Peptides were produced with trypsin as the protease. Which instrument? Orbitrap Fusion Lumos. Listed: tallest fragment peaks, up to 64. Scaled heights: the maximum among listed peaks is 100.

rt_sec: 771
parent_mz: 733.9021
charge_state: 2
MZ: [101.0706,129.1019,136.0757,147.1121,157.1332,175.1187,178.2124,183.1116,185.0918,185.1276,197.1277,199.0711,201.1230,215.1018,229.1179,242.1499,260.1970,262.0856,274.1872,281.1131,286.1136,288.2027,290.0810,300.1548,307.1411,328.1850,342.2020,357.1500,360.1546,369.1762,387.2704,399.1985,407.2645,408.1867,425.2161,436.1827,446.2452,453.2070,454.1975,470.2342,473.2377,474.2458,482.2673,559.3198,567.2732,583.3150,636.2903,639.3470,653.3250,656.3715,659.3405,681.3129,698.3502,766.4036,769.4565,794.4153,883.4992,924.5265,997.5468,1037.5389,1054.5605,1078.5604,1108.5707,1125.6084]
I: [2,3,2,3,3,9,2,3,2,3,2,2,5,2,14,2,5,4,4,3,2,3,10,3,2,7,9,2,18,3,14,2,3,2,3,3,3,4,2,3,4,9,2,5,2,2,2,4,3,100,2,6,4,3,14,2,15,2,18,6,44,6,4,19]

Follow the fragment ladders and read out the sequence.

For the precursor at m/z 733.9021 in charge state 2+, the neutral mass is 1465.790 Da.

From a start of water plus a proton (19.018), the y ions read from the C-terminal end:
y1 175.1187: +156.1009 = R
y2 288.2027: +113.0840 = L/I
y3 387.2704: +99.0677 = V
y5 559.3198: +172.0494 = a gap that could be D + G
y6 656.3715: +97.0517 = P
y7 769.4565: +113.0850 = L/I
y8 883.4992: +114.0427 = N
y9 997.5468: +114.0476 = N
y10 1054.5605: +57.0137 = G
y11 1125.6084: +71.0479 = A
Subtracting the last y ion from MH+: 341.19 = residues not identified by this step

The b ladder begins at 1.007 (a proton) and is read from the N-terminus:
b2 229.1179: +228.1106 = a gap that could be D + L/I, or E + V, or M + P
b3 342.2020: +113.0841 = L/I
b 698.3502: +356.1482 = residues not identified by this step

Reading, N- to C-terminus: <gap 228.1106>LAGNNLP<gap 172.0494>VLR (unresolved stretches are given as masses). Read L as L or I.

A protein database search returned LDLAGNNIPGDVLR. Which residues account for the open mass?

228.1106 Da is LD, whose residues add up to 228.111.
172.0494 Da is GD, whose residues add up to 172.048.
The whole peptide comes to 1465.789 Da, against 1465.790 measured.

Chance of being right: 99%
Annotation: 656.37 -> y6 | 1054.56 -> y10 | 1125.61 -> y11 | 997.55 -> y9 | 883.50 -> y8 | 229.12 -> b2 | 387.27 -> y3 | 769.46 -> y7 | 175.12 -> y1 | 342.20 -> b3 | 328.19 -> int. DVL | 681.31 -> b7-NH3 | 1037.54 -> y10-NH3 | 559.32 -> y5 | 201.12 -> a2 | 1108.57 -> y11-NH3 | 639.35 -> y6-NH3 | 698.35 -> b7 | 157.13 -> int. LA-CO | 300.15 -> int. DLA | 288.20 -> y2 | 185.13 -> int. LA | 369.18 -> int. PGDV | 567.27 -> b6-NH3 | 215.10 -> int. DV | 399.20 -> int. GNNI | 242.15 -> int. LAG | 286.11 -> int. GNN | 357.15 -> int. AGNN